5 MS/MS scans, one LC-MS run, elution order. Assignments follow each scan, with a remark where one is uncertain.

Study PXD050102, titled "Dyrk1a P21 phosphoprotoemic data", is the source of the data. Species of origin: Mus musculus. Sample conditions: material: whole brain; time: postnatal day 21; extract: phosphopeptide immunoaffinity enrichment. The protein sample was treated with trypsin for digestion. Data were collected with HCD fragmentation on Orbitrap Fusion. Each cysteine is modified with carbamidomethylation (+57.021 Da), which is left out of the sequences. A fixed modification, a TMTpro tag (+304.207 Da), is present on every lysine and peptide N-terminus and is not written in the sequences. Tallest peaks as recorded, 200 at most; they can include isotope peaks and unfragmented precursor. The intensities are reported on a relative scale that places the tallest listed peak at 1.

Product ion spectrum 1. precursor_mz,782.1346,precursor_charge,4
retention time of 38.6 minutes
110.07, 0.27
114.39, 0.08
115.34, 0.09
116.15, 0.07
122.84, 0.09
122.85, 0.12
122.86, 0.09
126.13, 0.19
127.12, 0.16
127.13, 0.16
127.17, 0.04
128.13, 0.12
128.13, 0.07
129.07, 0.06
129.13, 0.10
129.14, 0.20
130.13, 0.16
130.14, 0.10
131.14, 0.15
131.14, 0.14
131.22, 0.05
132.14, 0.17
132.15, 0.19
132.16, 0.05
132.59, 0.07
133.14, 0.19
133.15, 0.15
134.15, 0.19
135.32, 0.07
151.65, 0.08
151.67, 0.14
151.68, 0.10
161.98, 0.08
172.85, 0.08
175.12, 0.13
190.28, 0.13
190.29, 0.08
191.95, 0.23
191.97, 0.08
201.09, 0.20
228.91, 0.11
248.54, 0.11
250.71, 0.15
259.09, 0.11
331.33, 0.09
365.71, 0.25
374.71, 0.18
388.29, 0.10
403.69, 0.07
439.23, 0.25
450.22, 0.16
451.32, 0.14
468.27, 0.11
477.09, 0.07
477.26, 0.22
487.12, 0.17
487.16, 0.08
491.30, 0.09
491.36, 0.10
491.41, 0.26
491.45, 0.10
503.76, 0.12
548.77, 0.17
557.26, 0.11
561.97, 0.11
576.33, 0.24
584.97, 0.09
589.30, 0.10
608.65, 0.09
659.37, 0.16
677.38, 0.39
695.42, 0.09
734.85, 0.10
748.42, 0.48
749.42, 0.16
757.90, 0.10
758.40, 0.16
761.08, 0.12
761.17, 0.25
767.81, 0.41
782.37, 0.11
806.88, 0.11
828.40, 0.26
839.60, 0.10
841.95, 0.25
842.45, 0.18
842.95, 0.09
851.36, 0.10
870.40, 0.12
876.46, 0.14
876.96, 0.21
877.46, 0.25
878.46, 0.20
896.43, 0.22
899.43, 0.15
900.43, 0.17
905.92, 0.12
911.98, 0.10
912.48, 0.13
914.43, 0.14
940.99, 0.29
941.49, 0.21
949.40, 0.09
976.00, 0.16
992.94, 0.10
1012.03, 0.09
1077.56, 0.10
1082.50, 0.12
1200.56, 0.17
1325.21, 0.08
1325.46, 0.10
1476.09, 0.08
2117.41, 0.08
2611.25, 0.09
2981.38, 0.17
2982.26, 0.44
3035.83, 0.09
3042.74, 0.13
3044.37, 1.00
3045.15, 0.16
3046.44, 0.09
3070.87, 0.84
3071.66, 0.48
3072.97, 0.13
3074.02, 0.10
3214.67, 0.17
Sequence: GDVTAEEAAGAS[+79.9663]PAKAN[+0.9840]GQENGHVR
P(correct): 0.90
Protein: MARCKS-related protein (Marcksl1, P28667)
Residues: 11-35
Precursor neutral mass: 3124.509 Da
Stretches of unproven order: G1-D2, E7-S12, P13-A14, A16-N17, G18-N21, G22-V24
Interpreted peaks:
y1 175.12
y4 468.27
y8 896.43
y10 1082.50
y11++ 757.90
y13++ 841.95
b2 477.26
b3 576.33
b4 677.38
b5 748.42
b6 877.46
y14-H3PO4++ 876.46
y15-H3PO4++ 911.98
y17-H3PO4++ 976.00
b4-H2O 659.37
immonium H 110.07
reporter ion 126.13
reporter ion 127.12
reporter ion 127.13
reporter ion 128.13
reporter ion 128.13
reporter ion 129.13
reporter ion 129.14
reporter ion 130.13
reporter ion 130.14
reporter ion 131.14
reporter ion 131.14
reporter ion 132.14
reporter ion 132.15
reporter ion 133.14
reporter ion 133.15
reporter ion 134.15
b5 isotope 749.42
y11++ isotope 758.40
y13++ isotope 842.45
y13++ 2nd isotope 842.95
y14-H3PO4++ isotope 876.96
b6 isotope 878.46
y15-H3PO4++ isotope 912.48

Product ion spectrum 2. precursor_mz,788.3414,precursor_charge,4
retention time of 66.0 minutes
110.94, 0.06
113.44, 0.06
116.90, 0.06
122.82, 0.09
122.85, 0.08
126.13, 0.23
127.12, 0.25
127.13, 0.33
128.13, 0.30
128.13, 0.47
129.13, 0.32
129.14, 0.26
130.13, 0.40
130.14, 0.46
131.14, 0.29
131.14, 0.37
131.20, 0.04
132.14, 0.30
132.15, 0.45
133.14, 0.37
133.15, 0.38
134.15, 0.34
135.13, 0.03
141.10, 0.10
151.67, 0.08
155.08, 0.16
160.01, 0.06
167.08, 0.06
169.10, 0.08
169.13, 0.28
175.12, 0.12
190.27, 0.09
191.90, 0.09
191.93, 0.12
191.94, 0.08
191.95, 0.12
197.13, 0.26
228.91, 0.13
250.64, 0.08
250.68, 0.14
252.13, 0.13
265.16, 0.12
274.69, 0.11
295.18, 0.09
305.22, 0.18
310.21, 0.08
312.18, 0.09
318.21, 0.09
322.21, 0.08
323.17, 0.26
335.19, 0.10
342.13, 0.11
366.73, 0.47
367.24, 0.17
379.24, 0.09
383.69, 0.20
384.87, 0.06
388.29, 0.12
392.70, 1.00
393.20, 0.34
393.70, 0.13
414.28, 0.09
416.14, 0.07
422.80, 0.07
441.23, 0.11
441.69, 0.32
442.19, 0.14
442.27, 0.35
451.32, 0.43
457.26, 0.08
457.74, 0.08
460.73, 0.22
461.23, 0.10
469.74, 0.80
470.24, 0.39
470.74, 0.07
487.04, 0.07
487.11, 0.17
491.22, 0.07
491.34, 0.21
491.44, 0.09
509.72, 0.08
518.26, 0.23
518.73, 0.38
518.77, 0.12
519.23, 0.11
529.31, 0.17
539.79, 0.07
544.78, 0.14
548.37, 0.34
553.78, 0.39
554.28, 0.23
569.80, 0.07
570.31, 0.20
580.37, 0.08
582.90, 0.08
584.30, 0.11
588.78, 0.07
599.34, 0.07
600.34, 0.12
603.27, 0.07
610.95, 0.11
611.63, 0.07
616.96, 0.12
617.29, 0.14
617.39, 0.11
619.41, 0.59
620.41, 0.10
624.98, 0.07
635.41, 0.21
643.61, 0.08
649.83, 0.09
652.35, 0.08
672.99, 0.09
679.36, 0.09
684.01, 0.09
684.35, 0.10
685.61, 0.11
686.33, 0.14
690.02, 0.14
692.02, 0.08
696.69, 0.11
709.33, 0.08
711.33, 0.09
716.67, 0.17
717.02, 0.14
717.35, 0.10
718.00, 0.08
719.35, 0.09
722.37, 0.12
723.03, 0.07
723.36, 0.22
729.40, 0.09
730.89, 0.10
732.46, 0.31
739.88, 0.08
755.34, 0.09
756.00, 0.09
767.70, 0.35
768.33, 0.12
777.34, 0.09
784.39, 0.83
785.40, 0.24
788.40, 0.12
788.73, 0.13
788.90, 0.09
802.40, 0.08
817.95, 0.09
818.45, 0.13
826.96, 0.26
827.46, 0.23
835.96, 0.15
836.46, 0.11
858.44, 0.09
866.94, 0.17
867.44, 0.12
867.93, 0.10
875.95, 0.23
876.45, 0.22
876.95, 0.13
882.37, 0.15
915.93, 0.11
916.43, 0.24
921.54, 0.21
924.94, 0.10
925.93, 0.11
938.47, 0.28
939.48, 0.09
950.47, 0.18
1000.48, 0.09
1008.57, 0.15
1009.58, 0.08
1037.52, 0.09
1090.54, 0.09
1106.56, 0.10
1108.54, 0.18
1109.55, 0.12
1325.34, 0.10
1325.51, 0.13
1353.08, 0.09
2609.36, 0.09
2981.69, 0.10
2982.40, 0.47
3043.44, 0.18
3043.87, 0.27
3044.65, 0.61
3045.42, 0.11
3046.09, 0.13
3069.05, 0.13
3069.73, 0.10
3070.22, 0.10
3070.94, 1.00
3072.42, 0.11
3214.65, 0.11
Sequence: HSAS[+79.9663]DPGPAPVVNS[+79.9663]SS[+79.9663]RSSS[+79.9663]PAK
P(correct): 0.10
Lower-ranked matches: HSAS[+79.9663]DPGPAPVVNSS[+79.9663]S[+79.9663]RSSS[+79.9663]PAK (0.10); HSAS[+79.9663]DPGPAPVVNS[+79.9663]SSRS[+79.9663]SS[+79.9663]PAK (0.10); HSAS[+79.9663]DPGPAPVVNS[+79.9663]SSRSS[+79.9663]S[+79.9663]PAK (0.10)
Precursor neutral mass: 3149.336 Da
Interpreted peaks, assuming the first:
y1 451.32
y3 619.41
y3++ 310.21
b1 442.27
b2 529.31
b2++ 265.16
b3 600.34
b5 882.37
b5++ 441.69
b7++ 518.73
y11-H3PO4++ 777.34
y14-H3PO4++ 924.94
b4-H3PO4++ 335.19
b5-H3PO4 784.39
b5-H3PO4++ 392.70
b6-H3PO4++ 441.23
b7-H3PO4 938.47
b7-H3PO4++ 469.74
b7-H2O++ 509.72
b8-H3PO4++ 518.26
b9-H3PO4 1106.56
b9-H3PO4++ 553.78
a1 414.28
PGP internal 252.13
PGPA internal 323.17
APVV internal 367.24
intact tag 305.22
reporter ion 126.13
reporter ion 127.12
reporter ion 127.13
reporter ion 128.13
reporter ion 128.13
reporter ion 129.13
reporter ion 129.14
reporter ion 130.13
reporter ion 130.14
reporter ion 131.14
reporter ion 131.14
reporter ion 132.14
reporter ion 132.15
reporter ion 133.14
reporter ion 133.15
reporter ion 134.15
b5-H3PO4++ isotope 393.20
b5-H3PO4++ 2nd isotope 393.70
b5++ isotope 442.19
b7-H3PO4++ isotope 470.24
b7-H3PO4++ 2nd isotope 470.74
b8-H3PO4++ isotope 518.77
b7++ isotope 519.23
b9-H3PO4++ isotope 554.28
y3 isotope 620.41
b5-H3PO4 isotope 785.40

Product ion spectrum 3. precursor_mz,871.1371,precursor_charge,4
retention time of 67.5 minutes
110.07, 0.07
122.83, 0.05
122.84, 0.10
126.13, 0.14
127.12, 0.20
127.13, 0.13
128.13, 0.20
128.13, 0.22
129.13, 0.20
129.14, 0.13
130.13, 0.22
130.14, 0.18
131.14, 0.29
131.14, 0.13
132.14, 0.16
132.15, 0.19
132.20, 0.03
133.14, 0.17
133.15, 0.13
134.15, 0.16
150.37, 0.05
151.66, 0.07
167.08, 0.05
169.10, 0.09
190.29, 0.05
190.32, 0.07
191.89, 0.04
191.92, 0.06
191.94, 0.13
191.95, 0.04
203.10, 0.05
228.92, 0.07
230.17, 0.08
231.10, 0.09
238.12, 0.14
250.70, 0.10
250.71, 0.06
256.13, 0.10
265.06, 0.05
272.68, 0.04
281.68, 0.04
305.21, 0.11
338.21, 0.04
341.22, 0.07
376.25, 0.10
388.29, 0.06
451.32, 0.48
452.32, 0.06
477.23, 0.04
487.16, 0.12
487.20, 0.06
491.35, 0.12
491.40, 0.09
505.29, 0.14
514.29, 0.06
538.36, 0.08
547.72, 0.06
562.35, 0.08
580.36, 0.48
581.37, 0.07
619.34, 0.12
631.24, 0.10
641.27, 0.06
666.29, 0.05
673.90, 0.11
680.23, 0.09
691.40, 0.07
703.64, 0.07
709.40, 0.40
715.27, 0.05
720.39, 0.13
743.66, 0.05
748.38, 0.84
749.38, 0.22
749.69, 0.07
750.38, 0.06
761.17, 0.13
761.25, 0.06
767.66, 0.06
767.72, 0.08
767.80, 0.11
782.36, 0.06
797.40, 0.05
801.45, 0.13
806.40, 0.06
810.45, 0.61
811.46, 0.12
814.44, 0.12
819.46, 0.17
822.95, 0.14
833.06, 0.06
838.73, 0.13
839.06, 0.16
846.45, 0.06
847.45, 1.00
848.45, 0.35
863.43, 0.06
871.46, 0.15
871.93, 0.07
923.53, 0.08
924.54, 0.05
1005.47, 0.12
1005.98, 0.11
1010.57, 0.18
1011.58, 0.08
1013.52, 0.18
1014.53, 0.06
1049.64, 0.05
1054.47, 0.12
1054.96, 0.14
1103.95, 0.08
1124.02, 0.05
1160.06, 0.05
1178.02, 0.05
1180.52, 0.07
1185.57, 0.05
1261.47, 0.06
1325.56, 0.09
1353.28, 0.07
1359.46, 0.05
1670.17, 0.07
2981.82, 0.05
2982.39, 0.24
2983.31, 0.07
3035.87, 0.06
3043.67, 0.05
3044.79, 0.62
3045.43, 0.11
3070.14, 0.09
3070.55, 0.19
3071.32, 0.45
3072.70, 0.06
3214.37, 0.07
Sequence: AENEVPS[+79.9663]PAS[+79.9663]S[+79.9663]HHSSNQPASLTEEK
P(correct): 0.20
Lower-ranked matches: AENEVPS[+79.9663]PASS[+79.9663]HHS[+79.9663]SNQPASLTEEK (0.15); AENEVPS[+79.9663]PAS[+79.9663]SHHS[+79.9663]SNQPASLTEEK (0.15); AENEVPS[+79.9663]PASSHHS[+79.9663]S[+79.9663]NQPASLTEEK (0.15)
Precursor neutral mass: 3480.519 Da
Interpreted peaks, assuming the first:
y1 451.32
y2 580.36
y3 709.40
y4 810.45
y5 923.53
y6 1010.57
b1 376.25
b2 505.29
b3 619.34
b4 748.38
b5 847.45
y2-H2O 562.35
y2-H2O++ 281.68
y3-H2O 691.40
b7-H3PO4 1013.52
a4 720.39
a5 819.46
PAS-H2O internal 238.12
PAS internal 256.13
immonium H 110.07
intact tag 305.21
reporter ion 126.13
reporter ion 127.12
reporter ion 127.13
reporter ion 128.13
reporter ion 128.13
reporter ion 129.13
reporter ion 129.14
reporter ion 130.13
reporter ion 130.14
reporter ion 131.14
reporter ion 131.14
reporter ion 132.14
reporter ion 132.15
reporter ion 133.14
reporter ion 133.15
reporter ion 134.15
y1 isotope 452.32
y2 isotope 581.37
b4 isotope 749.38
b4 2nd isotope 750.38
y4 isotope 811.46
b5 isotope 848.45
y5 isotope 924.54
y6 isotope 1011.58
b7-H3PO4 isotope 1014.53

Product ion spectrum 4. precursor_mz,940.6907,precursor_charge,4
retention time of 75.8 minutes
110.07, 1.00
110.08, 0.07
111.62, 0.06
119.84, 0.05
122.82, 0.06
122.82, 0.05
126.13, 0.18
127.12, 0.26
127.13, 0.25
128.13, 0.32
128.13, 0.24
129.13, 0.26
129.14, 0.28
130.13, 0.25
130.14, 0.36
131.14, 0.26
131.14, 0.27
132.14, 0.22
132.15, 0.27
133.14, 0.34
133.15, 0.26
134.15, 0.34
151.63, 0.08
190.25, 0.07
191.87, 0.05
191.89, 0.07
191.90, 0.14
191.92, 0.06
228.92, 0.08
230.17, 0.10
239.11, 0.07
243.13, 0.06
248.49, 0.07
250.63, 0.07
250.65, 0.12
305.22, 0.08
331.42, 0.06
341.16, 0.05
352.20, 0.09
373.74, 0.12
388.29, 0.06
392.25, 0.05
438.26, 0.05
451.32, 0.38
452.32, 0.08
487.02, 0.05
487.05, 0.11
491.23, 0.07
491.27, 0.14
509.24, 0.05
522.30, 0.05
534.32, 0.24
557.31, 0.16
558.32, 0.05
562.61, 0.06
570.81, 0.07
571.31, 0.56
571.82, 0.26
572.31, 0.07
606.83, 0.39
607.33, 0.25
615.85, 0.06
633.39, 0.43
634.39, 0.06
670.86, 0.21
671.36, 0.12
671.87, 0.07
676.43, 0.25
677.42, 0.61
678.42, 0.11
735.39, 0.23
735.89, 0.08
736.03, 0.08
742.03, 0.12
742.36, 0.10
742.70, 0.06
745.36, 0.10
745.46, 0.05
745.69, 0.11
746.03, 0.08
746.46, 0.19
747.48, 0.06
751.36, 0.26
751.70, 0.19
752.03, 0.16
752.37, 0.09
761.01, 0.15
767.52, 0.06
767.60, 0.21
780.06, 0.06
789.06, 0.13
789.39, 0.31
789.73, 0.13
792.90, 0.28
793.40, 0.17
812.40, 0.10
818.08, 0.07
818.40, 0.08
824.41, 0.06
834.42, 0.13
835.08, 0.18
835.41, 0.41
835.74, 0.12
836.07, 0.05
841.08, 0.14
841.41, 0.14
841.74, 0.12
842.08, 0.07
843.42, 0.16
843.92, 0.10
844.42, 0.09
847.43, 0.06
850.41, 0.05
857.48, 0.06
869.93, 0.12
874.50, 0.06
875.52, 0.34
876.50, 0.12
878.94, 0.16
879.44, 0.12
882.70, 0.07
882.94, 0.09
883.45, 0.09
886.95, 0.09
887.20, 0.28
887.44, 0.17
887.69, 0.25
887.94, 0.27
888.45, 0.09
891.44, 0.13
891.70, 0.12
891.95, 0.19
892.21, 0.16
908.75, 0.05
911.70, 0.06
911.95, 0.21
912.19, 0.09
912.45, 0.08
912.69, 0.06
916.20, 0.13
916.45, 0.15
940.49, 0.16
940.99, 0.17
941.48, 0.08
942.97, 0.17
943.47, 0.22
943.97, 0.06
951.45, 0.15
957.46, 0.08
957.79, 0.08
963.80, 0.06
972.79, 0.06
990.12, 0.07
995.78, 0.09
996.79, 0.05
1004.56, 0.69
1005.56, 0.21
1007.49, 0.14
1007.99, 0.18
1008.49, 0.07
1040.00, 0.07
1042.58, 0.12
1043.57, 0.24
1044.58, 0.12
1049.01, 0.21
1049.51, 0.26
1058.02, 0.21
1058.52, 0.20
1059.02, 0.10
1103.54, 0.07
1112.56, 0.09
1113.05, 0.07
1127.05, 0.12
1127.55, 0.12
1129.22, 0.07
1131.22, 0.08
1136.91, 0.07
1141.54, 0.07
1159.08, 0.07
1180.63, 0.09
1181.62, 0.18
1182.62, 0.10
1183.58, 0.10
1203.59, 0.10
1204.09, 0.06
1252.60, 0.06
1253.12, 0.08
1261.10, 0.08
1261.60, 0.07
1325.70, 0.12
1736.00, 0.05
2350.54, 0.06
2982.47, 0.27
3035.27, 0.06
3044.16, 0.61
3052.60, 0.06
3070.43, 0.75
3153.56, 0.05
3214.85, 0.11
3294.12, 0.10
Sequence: SAAVLEEHAQEDTAQETHLSS[+79.9663]PAES[+79.9663]PQK with an M+1 precursor
P(correct): 0.50
Lower-ranked matches: SAAVLEEHAQEDTAQETHLS[+79.9663]SPAES[+79.9663]PQ[+0.9840]K (0.20); SAAVLEEHAQEDTAQETHLS[+79.9663]SPAES[+79.9663]PQK with an M+1 precursor (0.20)
Protein: Ankyrin repeat and sterile alpha motif domain-containing protein 1B (Anks1b, Q8BIZ1)
Residues: 291-318
Precursor neutral mass: 3758.734 Da (M+1 peak)
Interpreted peaks, assuming the first:
y1 451.32
y3 676.43
b1 392.25
b3 534.32
b4 633.39
b6 875.52
b7 1004.56
b8++ 571.31
b9++ 606.83
b10++ 670.86
b11++ 735.39
b12++ 792.90
b14++ 878.94
b15++ 942.97
b16++ 1007.49
b17++ 1058.02
b18+++ 751.36
b19+++ 789.06
b20+++ 818.08
b24+++ 972.79
y4-H3PO4 745.46
y5-H3PO4 874.50
y7-H3PO4 1042.58
y12-H3PO4++ 824.41
b13-H2O++ 834.42
b14-H2O++ 869.93
b17-H2O++ 1049.01
b21-H3PO4++ 1261.10
TH internal 239.11
LE internal 243.13
THL internal 352.20
LEEH internal 509.24
immonium H 110.07
intact tag 305.22
reporter ion 126.13
reporter ion 127.12
reporter ion 127.13
reporter ion 128.13
reporter ion 128.13
reporter ion 129.13
reporter ion 129.14
reporter ion 130.13
reporter ion 130.14
reporter ion 131.14
reporter ion 131.14
reporter ion 132.14
reporter ion 132.15
reporter ion 133.14
reporter ion 133.15
reporter ion 134.15
y1 isotope 452.32
b8++ isotope 571.82
b8++ 2nd isotope 572.31
b9++ isotope 607.33
b4 isotope 634.39
b10++ isotope 671.36
b10++ 2nd isotope 671.87
b11++ isotope 735.89
y4-H3PO4 isotope 746.46
b18+++ isotope 751.70
b18+++ 2nd isotope 752.03
b18+++ 3rd isotope 752.37
b19+++ isotope 789.39
b19+++ 2nd isotope 789.73
b12++ isotope 793.40
b14++ isotope 879.44
b15++ isotope 943.47
b15++ 2nd isotope 943.97
b7 isotope 1005.56
b16++ isotope 1007.99
b16++ 2nd isotope 1008.49
b17-H2O++ isotope 1049.51
b17++ isotope 1058.52
b17++ 2nd isotope 1059.02
b21-H3PO4++ isotope 1261.60

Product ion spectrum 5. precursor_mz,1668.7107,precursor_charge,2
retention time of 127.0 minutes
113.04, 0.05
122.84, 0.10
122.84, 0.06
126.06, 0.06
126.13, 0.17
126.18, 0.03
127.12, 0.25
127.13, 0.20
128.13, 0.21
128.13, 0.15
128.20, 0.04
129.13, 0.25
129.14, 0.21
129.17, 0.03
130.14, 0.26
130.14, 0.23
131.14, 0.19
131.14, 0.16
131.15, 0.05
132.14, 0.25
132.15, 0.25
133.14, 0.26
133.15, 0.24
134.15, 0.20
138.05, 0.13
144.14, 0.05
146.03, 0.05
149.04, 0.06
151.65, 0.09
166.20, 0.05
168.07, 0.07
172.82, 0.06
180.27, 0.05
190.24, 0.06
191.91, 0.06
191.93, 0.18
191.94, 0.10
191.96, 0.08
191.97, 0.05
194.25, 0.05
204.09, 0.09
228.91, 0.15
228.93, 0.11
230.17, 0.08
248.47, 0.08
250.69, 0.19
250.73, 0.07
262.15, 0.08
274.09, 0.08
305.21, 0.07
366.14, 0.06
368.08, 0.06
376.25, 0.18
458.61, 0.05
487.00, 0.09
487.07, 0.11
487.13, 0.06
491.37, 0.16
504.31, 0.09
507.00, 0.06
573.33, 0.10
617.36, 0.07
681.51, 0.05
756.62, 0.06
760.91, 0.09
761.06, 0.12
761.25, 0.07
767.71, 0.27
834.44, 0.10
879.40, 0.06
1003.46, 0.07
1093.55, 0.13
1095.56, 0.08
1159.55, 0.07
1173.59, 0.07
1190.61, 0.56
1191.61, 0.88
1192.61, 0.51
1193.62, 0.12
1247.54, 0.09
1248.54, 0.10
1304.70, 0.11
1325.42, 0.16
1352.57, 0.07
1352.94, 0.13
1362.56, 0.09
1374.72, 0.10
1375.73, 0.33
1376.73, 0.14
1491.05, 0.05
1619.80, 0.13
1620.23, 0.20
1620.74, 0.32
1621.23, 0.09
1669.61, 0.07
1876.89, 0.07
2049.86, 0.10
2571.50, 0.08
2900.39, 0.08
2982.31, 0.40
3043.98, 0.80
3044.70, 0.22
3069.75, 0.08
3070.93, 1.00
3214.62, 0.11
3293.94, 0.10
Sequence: AGAS[+79.9663]EGEDEDDAADEDALPPYSELELSR with an M+1 precursor
P(correct): 0.90
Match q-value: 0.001
Protein: Immunoglobulin-like domain-containing receptor 2 (Ildr2, B5TVM2)
Residues: 591-618
Precursor neutral mass: 3335.407 Da (M+1 peak)
Stretches of unproven order: G2-A3, S4-D16, A17-L18, P20-E23, L24-L26, S27-R28
Interpreted peaks:
y2 262.15
y5 617.36
y9 1093.55
y10 1190.61
y12 1374.72
b1 376.25
b3 504.31
y10-NH3 1173.59
b4-H3PO4 573.33
b8-H3PO4 1003.46
b10-H3PO4 1247.54
b11-H3PO4 1362.56
intact tag 305.21
reporter ion 126.13
reporter ion 127.12
reporter ion 127.13
reporter ion 128.13
reporter ion 128.13
reporter ion 129.13
reporter ion 129.14
reporter ion 130.14
reporter ion 130.14
reporter ion 131.14
reporter ion 131.14
reporter ion 131.15
reporter ion 132.14
reporter ion 132.15
reporter ion 133.14
reporter ion 133.15
reporter ion 134.15
y10 isotope 1191.61
y10 2nd isotope 1192.61
y10 3rd isotope 1193.62
b10-H3PO4 isotope 1248.54